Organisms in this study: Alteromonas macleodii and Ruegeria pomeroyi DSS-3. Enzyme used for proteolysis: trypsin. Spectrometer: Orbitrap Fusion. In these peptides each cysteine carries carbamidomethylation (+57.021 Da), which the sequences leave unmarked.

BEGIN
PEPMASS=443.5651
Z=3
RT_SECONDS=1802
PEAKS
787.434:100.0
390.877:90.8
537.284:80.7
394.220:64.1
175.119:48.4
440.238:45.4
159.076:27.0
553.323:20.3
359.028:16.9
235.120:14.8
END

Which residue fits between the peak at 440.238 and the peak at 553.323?
Between the peaks lies a gap of 113.085, matching leucine or isoleucine (L/I), for which the residue mass is 113.084.

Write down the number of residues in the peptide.
Its length is 12 residues.

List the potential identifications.
SAPSAQPHIQHR
Assignment confidence: 0.99

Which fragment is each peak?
{"y1": 175.119, "y3": 440.238, "y4": 553.323, "y6": 787.434, "y6²⁺": 394.220, "y9²⁺": 537.284, "y10³⁺": 390.877, "b2": 159.076, "PH internal": 235.120}